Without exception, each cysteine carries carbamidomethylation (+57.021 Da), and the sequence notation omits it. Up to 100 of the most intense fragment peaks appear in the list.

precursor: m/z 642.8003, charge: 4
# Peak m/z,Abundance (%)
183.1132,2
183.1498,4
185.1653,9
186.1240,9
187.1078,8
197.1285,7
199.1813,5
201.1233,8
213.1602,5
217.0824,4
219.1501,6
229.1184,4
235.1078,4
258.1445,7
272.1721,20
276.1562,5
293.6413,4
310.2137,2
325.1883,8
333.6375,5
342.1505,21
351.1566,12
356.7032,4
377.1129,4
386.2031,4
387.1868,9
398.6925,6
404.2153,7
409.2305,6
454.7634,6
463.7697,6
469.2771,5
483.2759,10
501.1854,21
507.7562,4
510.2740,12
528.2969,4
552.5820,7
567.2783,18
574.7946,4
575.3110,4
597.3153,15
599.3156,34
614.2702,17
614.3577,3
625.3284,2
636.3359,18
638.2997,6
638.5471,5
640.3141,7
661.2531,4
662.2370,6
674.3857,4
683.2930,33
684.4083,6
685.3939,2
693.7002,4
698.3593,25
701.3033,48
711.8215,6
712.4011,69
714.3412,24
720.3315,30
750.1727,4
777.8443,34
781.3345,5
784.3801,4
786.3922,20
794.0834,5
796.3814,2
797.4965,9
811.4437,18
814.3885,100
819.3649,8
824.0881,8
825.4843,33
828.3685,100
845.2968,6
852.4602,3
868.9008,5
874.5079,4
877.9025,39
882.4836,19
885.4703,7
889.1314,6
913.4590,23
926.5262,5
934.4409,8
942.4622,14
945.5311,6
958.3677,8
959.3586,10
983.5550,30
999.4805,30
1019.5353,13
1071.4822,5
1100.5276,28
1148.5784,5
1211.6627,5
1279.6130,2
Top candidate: CSRN(-nh3)LSLVTDCMEHALTSTHPR
Confidence: 0.70
Could also be: none of these 0.30
Measured neutral mass: 2567.172 Da
Explained peaks: 272.17 is y2 | 409.23 is y3 | 510.27 is y4 | 597.32 is y5 | 698.36 is y6 | 811.44 is y7 | 882.48 is y8 | 1019.54 is y9 | 1148.58 is y10 | 574.79 is y10^2 | 1279.61 is y11 | 640.31 is y11^2 | 720.33 is y12^2 | 777.84 is y13^2 | 828.37 is y14^2 | 552.58 is y14^3 | 877.90 is y15^2 | 934.44 is y16^2 | 501.19 is b4 | 614.27 is b5 | 701.30 is b6 | 351.16 is b6^2 | 814.39 is b7 | 913.46 is b8 | 507.76 is b9^2 | 711.82 is y12-17^2 | 819.36 is y14-18^2 | 868.90 is y15-18^2 | 683.29 is b6-18 | 342.15 is b6-18^2 | 796.38 is b7-18 | 398.69 is b7-18^2 | 1071.48 is b19-18^2 | 786.39 is a7 | 638.30 is precursor-18^4 | 638.55 is precursor-17^4 | 183.11 is int. LS-18 | 185.17 is int. LV-28 | 201.12 is int. LS | 213.16 is int. LV | 217.08 is int. TD | 377.11 is int. TDC

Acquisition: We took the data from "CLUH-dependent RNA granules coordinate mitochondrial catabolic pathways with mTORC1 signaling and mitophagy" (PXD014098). Taxonomy: Mus musculus. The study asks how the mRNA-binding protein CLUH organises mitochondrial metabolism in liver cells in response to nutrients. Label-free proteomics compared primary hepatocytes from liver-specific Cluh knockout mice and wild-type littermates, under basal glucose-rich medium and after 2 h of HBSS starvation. Sample details: material: primary hepatocytes; genotype: liver-specific Cluh knockout. Peptides were generated by digestion with trypsin. Instrument: Q Exactive (fragmentation by HCD).